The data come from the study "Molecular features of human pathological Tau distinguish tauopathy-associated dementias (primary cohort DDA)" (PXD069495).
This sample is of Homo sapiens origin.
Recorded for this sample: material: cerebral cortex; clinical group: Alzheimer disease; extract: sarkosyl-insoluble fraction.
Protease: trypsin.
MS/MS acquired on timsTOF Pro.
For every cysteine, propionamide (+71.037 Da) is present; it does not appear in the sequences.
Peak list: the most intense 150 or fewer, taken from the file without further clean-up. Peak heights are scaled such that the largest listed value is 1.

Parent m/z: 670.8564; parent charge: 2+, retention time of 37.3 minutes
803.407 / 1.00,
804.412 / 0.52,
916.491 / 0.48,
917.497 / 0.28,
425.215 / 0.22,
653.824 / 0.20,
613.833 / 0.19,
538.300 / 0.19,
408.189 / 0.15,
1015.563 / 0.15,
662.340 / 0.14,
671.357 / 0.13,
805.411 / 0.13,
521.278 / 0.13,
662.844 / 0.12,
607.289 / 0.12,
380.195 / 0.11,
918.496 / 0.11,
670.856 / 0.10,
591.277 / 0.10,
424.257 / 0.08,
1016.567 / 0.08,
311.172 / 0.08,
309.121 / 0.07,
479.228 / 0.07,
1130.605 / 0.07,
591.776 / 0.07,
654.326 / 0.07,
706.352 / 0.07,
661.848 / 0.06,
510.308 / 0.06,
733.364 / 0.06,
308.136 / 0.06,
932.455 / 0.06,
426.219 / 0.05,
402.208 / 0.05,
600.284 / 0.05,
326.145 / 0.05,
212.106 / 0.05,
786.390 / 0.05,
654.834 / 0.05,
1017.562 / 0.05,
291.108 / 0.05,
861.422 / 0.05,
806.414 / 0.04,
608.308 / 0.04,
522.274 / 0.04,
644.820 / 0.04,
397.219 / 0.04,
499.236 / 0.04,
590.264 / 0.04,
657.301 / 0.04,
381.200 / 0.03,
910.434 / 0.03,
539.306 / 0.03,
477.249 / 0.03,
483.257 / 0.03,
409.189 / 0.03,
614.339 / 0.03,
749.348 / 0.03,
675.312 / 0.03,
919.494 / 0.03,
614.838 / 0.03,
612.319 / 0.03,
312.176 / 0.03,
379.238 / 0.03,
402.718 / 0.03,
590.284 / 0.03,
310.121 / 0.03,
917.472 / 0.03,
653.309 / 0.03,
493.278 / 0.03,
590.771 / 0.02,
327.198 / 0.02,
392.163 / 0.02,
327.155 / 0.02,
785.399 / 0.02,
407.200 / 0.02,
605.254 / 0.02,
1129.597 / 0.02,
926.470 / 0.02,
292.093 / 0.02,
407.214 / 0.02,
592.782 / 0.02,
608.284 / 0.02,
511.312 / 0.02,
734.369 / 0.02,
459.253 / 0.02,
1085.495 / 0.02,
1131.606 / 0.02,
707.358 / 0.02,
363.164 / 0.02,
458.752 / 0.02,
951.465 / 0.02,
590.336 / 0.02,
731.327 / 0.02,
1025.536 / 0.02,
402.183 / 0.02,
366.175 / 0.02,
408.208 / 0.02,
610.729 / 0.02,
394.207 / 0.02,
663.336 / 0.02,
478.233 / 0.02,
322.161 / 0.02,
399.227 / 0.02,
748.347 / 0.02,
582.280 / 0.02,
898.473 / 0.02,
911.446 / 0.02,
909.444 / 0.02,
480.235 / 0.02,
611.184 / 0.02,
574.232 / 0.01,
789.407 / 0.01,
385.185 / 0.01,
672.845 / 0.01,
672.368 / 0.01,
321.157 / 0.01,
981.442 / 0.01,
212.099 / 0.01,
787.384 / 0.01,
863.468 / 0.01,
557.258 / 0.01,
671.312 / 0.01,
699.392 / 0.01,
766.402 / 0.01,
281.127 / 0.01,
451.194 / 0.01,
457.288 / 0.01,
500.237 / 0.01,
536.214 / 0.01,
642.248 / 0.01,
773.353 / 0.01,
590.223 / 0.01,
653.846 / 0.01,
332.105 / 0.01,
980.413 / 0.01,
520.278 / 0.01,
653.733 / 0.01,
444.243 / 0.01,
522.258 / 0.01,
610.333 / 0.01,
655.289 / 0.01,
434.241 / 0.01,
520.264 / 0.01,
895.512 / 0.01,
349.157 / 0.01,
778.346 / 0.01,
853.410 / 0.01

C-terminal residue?
Lysine, i.e. K.

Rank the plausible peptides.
{"NPNVLPVQCTGK": "99%"}

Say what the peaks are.
b2 = 212.11; b3-H2O = 308.14; b3-NH3 = 309.12; b3-NH3 iso1 = 310.12; int(PNV) = 311.17; int(PNV) iso1 = 312.18; b3 = 326.15; a4 = 397.22; int(VQC) = 402.18; y7^2 = 402.21; b4-H2O = 407.20; b4-NH3 = 408.19; b4-NH3 iso1 = 409.19; int(PNVL) = 424.26; b4 = 425.22; b4 iso1 = 426.22; y8^2 = 458.75; y8^2 iso1 = 459.25; y4 = 479.23; y4 iso1 = 480.24; int(PVQC) = 499.24; int(PVQC) iso1 = 500.24; b5-NH3 = 521.28; b5 = 538.30; b5 iso1 = 539.31; y5-NH3 = 590.26; int(PVQCT) = 600.28; y5 = 607.29; y11^2 = 613.83; y11^2 iso1 = 614.34; y11^2 iso2 = 614.84; int(PVQCTG) = 657.30; precursor-H2O^2 = 661.85; precursor-NH3^2 = 662.34; precursor-NH3^2 iso1 = 662.84; precursor^2 = 670.86; precursor^2 iso1 = 671.36; y6 = 706.35; y6 iso1 = 707.36; y7-H2O = 785.40; y7-NH3 = 786.39; y7 = 803.41; y7 iso1 = 804.41; y7 iso2 = 805.41; y7 iso3 = 806.41; y8-H2O = 898.47; y8 = 916.49; y8 iso1 = 917.50; y8 iso2 = 918.50; y8 iso3 = 919.49; y9 = 1015.56; y9 iso1 = 1016.57; y9 iso2 = 1017.56; y10 = 1129.60

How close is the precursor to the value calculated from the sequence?
The calculated m/z comes out at 670.8532, for an error of +4.8 ppm.

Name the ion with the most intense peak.
The ion observed at m/z 803.407 is y7. It represents the last 7 residues (PVQCTGK), charge 1+.